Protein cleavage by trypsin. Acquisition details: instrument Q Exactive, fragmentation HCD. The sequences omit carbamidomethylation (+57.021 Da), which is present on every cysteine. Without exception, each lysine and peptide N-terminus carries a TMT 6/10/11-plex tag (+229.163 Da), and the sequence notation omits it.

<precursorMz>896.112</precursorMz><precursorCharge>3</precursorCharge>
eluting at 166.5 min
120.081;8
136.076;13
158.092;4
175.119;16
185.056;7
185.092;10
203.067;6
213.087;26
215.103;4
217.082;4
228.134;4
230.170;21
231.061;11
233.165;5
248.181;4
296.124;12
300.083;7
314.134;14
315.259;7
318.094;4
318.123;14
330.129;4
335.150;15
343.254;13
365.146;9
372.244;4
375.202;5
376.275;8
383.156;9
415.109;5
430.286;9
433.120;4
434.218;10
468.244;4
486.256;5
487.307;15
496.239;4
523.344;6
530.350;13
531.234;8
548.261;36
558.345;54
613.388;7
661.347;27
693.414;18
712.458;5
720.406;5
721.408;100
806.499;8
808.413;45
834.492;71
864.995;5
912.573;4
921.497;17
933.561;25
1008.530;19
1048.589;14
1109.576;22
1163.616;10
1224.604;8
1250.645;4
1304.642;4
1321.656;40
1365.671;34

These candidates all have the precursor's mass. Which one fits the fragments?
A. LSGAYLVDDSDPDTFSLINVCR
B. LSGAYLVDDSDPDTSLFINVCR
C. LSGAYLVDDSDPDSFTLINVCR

Answer: B
b and y ions matched: 20 for A, 22 for B and 19 for C.

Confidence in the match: almost certain
Ion assignments: 120.081 [imm(F)], 136.076 [imm(Y)], 158.092 [y1-NH3], 175.119 [y1], 185.056 [internal DS-H2O], 185.092 [internal DP-CO], 203.067 [internal DS], 213.087 [internal DP], 215.103 [internal VD], 217.082 [internal DT], 228.134 [internal IN], 230.170 [intact tag], 231.061 [internal DD], 296.124 [internal PDT-H2O], 300.083 [internal DDS-H2O], 314.134 [internal PDT], 315.259 [a1], 318.094 [internal DDS], 318.123 [y2-NH3], 330.129 [internal VDD], 335.150 [y2], 343.254 [b1], 375.202 [internal FIN], 430.286 [b2], 433.120 [internal DDSD], 434.218 [y3], 487.307 [b3], 530.350 [a4], 531.234 [y4-NH3], 548.261 [y4], 558.345 [b4], 661.347 [y5], 693.414 [a5], 721.408 [b5], 806.499 [a6], 808.413 [y6], 834.492 [b6], 921.497 [y7], 933.561 [b7], 1008.530 [y8], 1048.589 [b8], 1109.576 [y9], 1163.616 [b9], 1224.604 [y10], 1250.645 [b10], 1321.656 [y11], 1365.671 [b11]